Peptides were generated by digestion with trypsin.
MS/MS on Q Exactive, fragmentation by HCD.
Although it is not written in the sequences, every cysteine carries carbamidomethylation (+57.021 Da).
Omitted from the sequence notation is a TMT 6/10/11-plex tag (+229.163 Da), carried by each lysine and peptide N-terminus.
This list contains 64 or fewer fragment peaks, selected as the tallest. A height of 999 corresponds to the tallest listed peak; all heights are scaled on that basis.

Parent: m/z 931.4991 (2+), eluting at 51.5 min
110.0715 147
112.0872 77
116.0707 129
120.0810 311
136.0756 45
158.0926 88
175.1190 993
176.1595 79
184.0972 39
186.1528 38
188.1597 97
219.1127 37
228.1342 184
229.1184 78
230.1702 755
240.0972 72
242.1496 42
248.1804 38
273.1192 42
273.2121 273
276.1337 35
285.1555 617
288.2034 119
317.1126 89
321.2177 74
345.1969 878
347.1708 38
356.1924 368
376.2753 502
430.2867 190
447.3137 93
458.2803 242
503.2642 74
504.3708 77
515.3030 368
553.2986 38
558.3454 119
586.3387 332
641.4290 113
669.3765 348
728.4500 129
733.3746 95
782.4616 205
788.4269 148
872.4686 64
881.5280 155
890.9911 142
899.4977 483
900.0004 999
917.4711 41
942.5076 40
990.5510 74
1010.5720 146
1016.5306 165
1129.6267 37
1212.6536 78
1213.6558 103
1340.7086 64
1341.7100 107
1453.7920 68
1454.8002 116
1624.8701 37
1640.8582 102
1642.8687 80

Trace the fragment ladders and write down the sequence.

Charge 2+ and m/z 931.4991 put the neutral mass of the precursor at 1860.984 Da.

The y series goes from the C-terminus, and its starting value is water plus a proton (19.018):
y1 175.1190: +156.1012 = R
y? 788.4269: +613.3079 = a gap, not read here
y? 917.4711: +129.0442 = E
y? 1016.5306: +99.0595 = V
y? 1129.6267: +113.0961 = L/I
Spacing between the final y ion and MH+: 732.36 = a gap, not read here

With a proton (1.007) as the starting point, the b ladder from the N-terminus reads:
b1 345.1969: +344.1896 = D with the terminal +229.16
b2 458.2803: +113.0834 = L/I
b3 515.3030: +57.0227 = G
b4 586.3387: +71.0357 = A
b5 733.3746: +147.0359 = M(+15.99)

Sequence with mass gaps: DLGAM[+15.9949]LVE{613.3079}R. Any L could be I.

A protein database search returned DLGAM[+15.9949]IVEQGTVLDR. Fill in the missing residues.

613.3079: QGTVLD, 613.307 by calculation
Its calculated mass is 1860.982 Da, and the precursor gives 1860.984.

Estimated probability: 0.99
Peak annotations:
y1: 175.1190
y7: 788.4269
y8: 917.4711
y9: 1016.5306
y10: 1129.6267
b1: 345.1969
b2: 458.2803
b3: 515.3030
b4: 586.3387
b5: 733.3746
y1-NH3: 158.0926
y2-NH3: 273.1192
y11-CH4SO: 1212.6536
y13-CH4SO: 1340.7086
y14-CH4SO: 1453.7920
b5-CH4SO: 669.3765
b6-CH4SO: 782.4616
b7-CH4SO: 881.5280
b8-CH4SO: 1010.5720
a2: 430.2867
a4: 558.3454
precursor-CH4SO(2+): 899.4977
int. LGA: 242.1496
imm(R-NH3): 112.0872
tag ion: 230.1702
precursor-CH4SO(2+) M+1: 900.0004
y11-CH4SO M+1: 1213.6558
y14-CH4SO M+1: 1454.8002